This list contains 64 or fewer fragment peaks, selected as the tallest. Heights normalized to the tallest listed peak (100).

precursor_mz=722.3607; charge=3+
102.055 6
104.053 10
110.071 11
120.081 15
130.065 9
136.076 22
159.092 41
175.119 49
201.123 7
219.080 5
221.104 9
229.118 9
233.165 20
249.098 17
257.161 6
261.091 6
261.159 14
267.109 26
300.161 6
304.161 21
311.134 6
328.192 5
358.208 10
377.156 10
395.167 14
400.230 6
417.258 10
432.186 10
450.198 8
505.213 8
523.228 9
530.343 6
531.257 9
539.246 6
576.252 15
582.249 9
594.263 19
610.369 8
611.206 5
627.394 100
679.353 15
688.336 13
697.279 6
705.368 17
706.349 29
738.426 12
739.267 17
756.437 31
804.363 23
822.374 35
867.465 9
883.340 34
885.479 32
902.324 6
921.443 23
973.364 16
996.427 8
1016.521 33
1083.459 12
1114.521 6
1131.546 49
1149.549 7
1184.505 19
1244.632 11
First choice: EHQQALDVLDMEEPINKR (confidence 99%)
PTMs: none; Intensity explained: 60%; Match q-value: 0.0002; Measured neutral mass: 2164.060 Da; Order taken from the database: E1-H2, L6-D7, N16-K17
Fragment ions: y_5 (627.394), y_9 (1131.546), y_1 (175.119), b_7 (822.374), y_8 (1016.521), y_7 (885.479), y_6 (756.437), b_2 (267.109), b_7-H2O (804.363), b_8 (921.443), b_5 (594.263), b_2-H2O (249.098), b_5-H2O (576.252), b_3 (395.167), y_6-H2O (738.426), y_10 (1244.632), imm(H) (110.071), b_3-H2O (377.156), imm(M) (104.053), y_3 (417.258), b_4 (523.228), int. LD (229.118), y_7-H2O (867.465), b_4-H2O (505.213), y_5-NH3 (610.369), b_10 (1149.549), int. LD-CO (201.123), y_9-NH3 (1114.521), a_1 (102.055), y_4 (530.343), int. ME (261.091), y_4-NH3++ (257.161), y_3-NH3 (400.230)

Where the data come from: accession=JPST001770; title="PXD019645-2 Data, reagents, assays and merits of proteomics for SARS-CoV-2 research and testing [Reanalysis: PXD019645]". Digested with trypsin. Source instrument: Orbitrap Fusion Lumos.